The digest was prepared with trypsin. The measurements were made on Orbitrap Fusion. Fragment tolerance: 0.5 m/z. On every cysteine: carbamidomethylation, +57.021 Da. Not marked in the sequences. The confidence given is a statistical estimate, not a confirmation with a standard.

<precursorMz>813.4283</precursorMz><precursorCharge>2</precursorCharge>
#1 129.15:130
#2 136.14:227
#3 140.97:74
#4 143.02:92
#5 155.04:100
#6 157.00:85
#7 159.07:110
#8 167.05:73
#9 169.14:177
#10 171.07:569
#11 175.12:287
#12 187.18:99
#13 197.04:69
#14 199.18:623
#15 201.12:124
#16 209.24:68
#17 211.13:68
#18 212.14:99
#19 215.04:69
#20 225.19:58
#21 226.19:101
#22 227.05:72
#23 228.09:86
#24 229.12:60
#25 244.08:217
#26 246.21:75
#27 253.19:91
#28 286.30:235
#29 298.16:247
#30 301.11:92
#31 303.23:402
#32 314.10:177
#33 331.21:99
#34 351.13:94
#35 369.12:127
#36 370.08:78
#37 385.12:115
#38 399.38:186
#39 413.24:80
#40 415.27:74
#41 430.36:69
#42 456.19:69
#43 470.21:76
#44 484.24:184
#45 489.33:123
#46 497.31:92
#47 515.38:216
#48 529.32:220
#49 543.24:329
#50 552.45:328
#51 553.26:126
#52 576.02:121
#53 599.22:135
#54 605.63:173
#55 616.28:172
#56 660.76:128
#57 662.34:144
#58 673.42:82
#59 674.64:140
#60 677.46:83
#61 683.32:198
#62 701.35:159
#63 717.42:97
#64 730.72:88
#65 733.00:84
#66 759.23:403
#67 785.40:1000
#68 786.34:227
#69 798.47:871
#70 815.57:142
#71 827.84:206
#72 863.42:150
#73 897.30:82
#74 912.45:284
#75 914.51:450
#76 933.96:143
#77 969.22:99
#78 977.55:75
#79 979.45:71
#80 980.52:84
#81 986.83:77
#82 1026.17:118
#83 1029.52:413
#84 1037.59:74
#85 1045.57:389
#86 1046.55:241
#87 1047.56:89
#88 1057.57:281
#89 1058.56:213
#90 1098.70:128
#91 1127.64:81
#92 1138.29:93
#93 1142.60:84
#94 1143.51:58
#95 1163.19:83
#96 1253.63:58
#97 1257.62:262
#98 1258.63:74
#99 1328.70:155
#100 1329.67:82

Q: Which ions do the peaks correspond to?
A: {"175.12": "y1 +R", "246.21": "y2 +A", "489.33": "y5 +ATA", "785.40": "y9", "914.51": "y10 +E", "1029.52": "y11 +D", "515.38": "y11(2+)", "1142.60": "y12 +L", "1257.62": "y13 +D", "1328.70": "y14 +A", "199.18": "b2 +VV", "298.16": "b3 +V", "369.12": "b4 +A", "484.24": "b5 +D", "228.09": "y2-H2O", "977.55": "b10-H2O", "171.07": "a2", "456.19": "a5", "786.34": "y9+i", "1143.51": "y12+i", "1258.63": "y13+i", "1329.67": "y14+i"}

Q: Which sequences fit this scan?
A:
1) VVVADLDEPGAAATAAR (99%)

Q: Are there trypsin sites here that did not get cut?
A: No missed sites.